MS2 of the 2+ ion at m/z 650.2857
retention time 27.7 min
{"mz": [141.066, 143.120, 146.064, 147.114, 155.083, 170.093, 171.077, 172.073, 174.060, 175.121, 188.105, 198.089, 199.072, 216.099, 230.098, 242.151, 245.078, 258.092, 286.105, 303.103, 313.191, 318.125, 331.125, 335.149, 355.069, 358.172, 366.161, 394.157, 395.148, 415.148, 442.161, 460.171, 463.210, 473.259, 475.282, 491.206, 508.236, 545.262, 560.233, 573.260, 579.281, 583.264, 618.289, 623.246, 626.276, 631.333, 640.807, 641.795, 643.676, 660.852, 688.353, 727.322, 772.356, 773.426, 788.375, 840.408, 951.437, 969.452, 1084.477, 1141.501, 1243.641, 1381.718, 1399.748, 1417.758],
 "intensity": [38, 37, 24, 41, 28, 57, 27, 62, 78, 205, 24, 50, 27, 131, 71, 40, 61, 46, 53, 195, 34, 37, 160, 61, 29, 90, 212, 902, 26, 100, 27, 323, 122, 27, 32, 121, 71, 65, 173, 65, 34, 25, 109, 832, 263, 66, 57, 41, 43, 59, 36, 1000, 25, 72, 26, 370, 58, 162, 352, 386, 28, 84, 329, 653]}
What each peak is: {"175.121": "y1", "335.149": "y2", "463.210": "y3", "626.276": "y4", "727.322": "y5", "840.408": "y6", "969.452": "y7", "1084.477": "y8", "1141.501": "y9", "216.099": "b2", "331.125": "b3", "460.171": "b4", "573.260": "b5", "318.125": "y2-17", "951.437": "y7-18", "198.089": "b2-18", "442.161": "b4-18", "188.105": "a2", "545.262": "a5", "245.078": "int DE"}
Match: (cam)-TGDEITYQC(cam)R
Match confidence: medium
Also possible: n/a
Neutral mass: 1298.557 Da

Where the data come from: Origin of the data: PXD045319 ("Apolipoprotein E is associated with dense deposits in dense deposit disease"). Source species: Homo sapiens. FFPE kidney sections; glomeruli laser-microdissected, heat-extracted in Tris/zwittergent, reduced (TCEP), alkylated, trypsin/LysC digested; nanoLC C18 80-min gradient, DDA on Orbitrap Exploris 480 or Q Exactive HF. Conditions of this sample: material: laser-microdissected glomeruli (FFPE kidney biopsy); clinical group: C3 glomerulonephritis. Peptides were generated by digestion with trypsin.